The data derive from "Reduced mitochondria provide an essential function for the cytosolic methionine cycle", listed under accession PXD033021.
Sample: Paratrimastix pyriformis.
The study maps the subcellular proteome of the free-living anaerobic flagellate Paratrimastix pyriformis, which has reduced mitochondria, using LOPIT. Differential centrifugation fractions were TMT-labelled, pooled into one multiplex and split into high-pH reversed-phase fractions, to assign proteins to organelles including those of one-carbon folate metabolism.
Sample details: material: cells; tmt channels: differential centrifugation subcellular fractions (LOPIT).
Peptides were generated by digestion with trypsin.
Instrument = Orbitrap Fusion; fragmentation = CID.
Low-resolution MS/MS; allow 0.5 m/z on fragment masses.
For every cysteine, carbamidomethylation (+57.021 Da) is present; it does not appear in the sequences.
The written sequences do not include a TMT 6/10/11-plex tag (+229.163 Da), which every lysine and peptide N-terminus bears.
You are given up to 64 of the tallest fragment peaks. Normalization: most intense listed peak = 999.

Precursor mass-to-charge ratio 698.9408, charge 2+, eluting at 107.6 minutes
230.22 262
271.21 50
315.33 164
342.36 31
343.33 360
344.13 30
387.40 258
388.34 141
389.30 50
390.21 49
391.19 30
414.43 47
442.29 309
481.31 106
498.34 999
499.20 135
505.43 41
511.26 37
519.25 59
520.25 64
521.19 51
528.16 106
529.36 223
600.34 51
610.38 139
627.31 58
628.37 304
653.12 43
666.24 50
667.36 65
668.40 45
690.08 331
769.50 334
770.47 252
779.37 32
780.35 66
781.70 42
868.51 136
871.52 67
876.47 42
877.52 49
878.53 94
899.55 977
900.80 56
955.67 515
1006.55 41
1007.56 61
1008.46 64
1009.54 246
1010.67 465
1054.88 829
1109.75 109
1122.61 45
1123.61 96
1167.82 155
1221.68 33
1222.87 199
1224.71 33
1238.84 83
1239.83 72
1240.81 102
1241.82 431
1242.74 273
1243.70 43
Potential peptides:
1) IVSVAAEPIIR 99%
Theoretical neutral mass: 1395.8652 Da
Bonds covered: 8 of 10
Residues whose order the peaks leave open: P8-I9
Peaks accounted for: 498.34 y4; 899.55 b7; 1054.88 y10; 955.67 y9; 343.33 b1; 769.50 y7; 690.08 parent-H2O^2; 442.29 b2; 628.37 b4; 529.36 b3; 1222.87 b10; 315.33 a1; 610.38 b4-H2O or y5-NH3; 868.51 y8; 499.20 y4 isotope; 1109.75 b9; 481.31 y4-NH3; 528.16 y10^2; 871.52 a7; 627.31 y5; 600.34 a4; 271.21 y2-NH3; 414.43 a2; 511.26 b3-H2O